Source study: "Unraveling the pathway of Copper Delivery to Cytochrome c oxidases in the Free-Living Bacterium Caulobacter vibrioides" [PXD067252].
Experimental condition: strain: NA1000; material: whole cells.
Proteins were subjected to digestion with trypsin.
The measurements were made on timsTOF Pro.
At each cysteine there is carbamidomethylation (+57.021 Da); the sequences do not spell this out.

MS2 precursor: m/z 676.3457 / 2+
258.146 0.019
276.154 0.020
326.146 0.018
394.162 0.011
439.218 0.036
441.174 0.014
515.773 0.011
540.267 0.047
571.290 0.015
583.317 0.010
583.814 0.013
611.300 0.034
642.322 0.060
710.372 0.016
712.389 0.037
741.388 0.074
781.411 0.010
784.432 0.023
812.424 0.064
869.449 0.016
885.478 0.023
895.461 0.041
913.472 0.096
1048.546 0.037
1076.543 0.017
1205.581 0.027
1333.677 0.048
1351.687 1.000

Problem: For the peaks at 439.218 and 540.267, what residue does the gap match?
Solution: The observed gap, 101.049, agrees with the residue mass of threonine (T), 101.048.

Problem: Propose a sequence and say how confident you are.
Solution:
#1 ADRDIAVATYEK (99%)

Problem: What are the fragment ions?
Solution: y2-H2O = 258.146, y2 = 276.154, b3-NH3 = 326.146, internal TYE = 394.162, y3 = 439.218, b4-NH3 = 441.174, y4 = 540.267, b5 = 571.290, y10++ = 583.317, y10++ M+1 = 583.814, y5 = 611.300, b6 = 642.322, y6 = 710.372, b7 = 741.388, y7 = 781.411, a8 = 784.432, b8 = 812.424, a9 = 885.478, b9-H2O = 895.461, b9 = 913.472, a10 = 1048.546, b10 = 1076.543, b11 = 1205.581, precursor = 1351.687

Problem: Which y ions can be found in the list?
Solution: y2, y3, y4, y5, y6, y7 and y10.

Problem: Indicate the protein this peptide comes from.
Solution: Outer membrane efflux protein (CCNA_00849, A0A0H3C7Y7), residues 363 to 374.

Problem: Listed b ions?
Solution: b5, b6, b7, b8, b9, b10 and b11.

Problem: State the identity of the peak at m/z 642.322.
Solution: m/z 642.322, ion b6, the first 6 residues (ADRDIA), charge 1+.